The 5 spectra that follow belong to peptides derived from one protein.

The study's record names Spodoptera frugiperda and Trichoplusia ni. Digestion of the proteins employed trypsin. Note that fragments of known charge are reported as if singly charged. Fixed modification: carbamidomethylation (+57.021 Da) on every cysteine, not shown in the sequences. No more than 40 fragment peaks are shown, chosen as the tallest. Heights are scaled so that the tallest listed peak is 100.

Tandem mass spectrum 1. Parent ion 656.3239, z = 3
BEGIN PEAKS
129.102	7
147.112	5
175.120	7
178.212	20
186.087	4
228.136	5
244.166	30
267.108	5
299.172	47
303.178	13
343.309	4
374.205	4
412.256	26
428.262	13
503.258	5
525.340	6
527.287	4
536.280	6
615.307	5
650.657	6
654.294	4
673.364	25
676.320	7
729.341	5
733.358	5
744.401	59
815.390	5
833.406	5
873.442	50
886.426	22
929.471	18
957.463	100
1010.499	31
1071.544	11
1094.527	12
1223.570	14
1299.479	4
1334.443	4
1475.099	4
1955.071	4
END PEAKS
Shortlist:
#1 RSLEEEAAAHEAGLAEQR, 0.99
Ion assignments: 175.120 y1+, 267.108 int HE, 303.178 y2+, 503.258 y4+, 615.307 b5+, 650.657 prec-NH3+++, 673.364 y6+, 676.320 b13++, 744.401 y7+, 815.390 b7+, 873.442 y8+, 886.426 b8+, 929.471 a9+, 957.463 b9+, 1010.499 y9+, 1094.527 b10+, 1223.570 b11+

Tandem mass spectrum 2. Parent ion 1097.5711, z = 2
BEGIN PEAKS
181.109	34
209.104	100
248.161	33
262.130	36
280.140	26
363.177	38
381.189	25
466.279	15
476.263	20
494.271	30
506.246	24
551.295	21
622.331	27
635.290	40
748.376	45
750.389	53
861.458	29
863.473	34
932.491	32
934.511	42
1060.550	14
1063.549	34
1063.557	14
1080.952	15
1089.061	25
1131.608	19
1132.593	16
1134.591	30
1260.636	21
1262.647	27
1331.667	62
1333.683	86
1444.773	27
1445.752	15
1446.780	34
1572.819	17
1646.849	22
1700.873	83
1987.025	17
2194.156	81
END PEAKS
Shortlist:
#1 HAATLGAQLAEAQALLEEETK, 0.99
Ion assignments: 181.109 a2+, 209.104 b2+, 248.161 y2+, 262.130 b3-H2O+, 280.140 b3+, 363.177 b4-H2O+, 381.189 b4+, 466.279 a5+, 476.263 b5-H2O+, 494.271 b5+, 506.246 y4+, 551.295 b6+, 622.331 b7+, 635.290 y5+, 748.376 y6+, 750.389 b8+, 861.458 y7+, 863.473 b9+, 932.491 y8+, 934.511 b10+, 1060.550 y9+, 1063.549 b11+, 1089.061 prec-NH3++, 1134.591 b12+, 1260.636 y11+, 1262.647 b13+, 1331.667 y12+, 1333.683 b14+, 1444.773 y13+, 1446.780 b15+, 1572.819 y14+, 1700.873 y16+

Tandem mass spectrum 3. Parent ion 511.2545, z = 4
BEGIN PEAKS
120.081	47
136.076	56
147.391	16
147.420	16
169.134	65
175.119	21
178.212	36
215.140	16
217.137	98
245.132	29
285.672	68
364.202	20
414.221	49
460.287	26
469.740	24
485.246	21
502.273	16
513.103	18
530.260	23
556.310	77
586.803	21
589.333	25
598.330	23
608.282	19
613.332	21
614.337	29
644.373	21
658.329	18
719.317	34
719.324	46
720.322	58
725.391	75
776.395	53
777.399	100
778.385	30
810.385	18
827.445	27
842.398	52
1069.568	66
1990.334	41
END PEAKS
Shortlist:
#1 AQRELEDMLETHETLAR, 0.99
Ion assignments: 175.119 y1+, 414.221 y7++, 460.287 y4+, 469.740 y8-H2O++, 485.246 b4+, 589.333 y5+, 598.330 b5+, 608.282 b10++, 827.445 y7+, 842.398 b7+, 1069.568 y9+

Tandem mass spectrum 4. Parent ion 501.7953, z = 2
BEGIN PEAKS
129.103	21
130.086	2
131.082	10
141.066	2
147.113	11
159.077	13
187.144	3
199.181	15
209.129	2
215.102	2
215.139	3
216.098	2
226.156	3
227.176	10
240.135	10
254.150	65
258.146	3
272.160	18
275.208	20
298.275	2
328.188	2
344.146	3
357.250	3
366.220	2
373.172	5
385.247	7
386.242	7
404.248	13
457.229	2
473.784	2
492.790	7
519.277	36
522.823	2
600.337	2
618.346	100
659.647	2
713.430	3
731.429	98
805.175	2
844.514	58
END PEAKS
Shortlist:
#1 GTLLVDEKK, 0.99
Ion assignments: 129.103 y1-H2O+, 130.086 y1-NH3+, 131.082 a2+, 141.066 b2-H2O+, 147.113 y1+, 159.077 b2+, 187.144 int TL-CO, 199.181 int LL-CO, 215.102 int VD, 215.139 int TL, 227.176 int LL, 240.135 int EK-H2O, 254.150 b3-H2O+, 258.146 int EK, 272.160 b3+, 275.208 y2+, 328.188 int LVD, 344.146 int VDE, 357.250 a4+, 366.220 y6++, 373.172 int DEK, 385.247 b4+, 386.242 y3-H2O+, 404.248 y3+, 457.229 int LVDE, 492.790 prec-H2O++, 519.277 y4+, 600.337 y5-H2O+, 618.346 y5+, 731.429 y6+, 844.514 y7+

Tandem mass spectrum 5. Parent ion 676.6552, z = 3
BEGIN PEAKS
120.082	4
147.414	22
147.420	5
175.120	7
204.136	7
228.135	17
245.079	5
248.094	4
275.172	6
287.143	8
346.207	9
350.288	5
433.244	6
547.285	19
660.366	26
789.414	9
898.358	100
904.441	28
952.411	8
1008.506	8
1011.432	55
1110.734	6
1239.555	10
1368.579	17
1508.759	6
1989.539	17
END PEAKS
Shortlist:
#1 [-17.0265]-QAEAERDDLLDELNSAAGK, 0.99
Ion assignments: 204.136 y2+, 228.135 int LN, 245.079 int DE, 275.172 y3+, 346.207 y4+, 433.244 y5+, 547.285 y6+, 660.366 y7+, 789.414 y8+, 898.358 b8+, 904.441 y9+, 1011.432 b9+, 1239.555 b11+, 1368.579 b12+

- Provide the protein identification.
  Myosin heavy chain, non-muscle isoform X1 (LOC113492215, A0A7E5VAS2, Trichoplusia ni).